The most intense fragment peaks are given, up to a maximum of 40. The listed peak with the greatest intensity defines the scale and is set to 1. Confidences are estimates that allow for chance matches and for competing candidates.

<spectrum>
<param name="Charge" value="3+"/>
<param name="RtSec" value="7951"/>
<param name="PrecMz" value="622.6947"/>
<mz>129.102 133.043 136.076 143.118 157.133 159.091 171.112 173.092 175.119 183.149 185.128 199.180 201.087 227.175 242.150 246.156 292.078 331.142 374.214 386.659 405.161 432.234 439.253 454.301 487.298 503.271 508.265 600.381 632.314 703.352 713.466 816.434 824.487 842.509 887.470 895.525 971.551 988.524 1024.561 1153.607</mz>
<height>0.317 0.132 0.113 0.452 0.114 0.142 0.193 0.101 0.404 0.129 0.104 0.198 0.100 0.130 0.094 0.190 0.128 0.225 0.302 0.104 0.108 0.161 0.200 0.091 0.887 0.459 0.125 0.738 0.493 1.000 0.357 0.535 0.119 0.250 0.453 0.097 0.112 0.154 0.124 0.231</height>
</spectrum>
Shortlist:
1) SKPILDLGAEELILQAR, probability 0.99
Formula: C83H144N22O26 | Calculated mass: 1865.0622 Da | Precursor mass error: +0.0 ppm | Backbone bonds with an ion: 9 of 16 | Source protein: Armadillo repeat-containing protein 6 (Armc6, Q8BNU0) | Location: 416-432 | Species: Mus musculus | Residues whose order the peaks leave open: S1-G8
Marked peaks: 175.119 y1, 246.156 y2, 374.214 y3, 487.298 y4, 600.381 y5, 713.466 y6, 842.509 y7, 971.551 y8, 824.487 b8, 895.525 b9, 1024.561 b10, 1153.607 b11, 242.150 internal LGA, 439.253 internal PILD

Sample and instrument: This sample is of Mus musculus origin. Sample conditions: material: whole brain; genotype: wild type (Grb2 fl/fl control). Peptides were produced with trypsin as the protease. Acquisition details: instrument Q Exactive Plus, fragmentation HCD.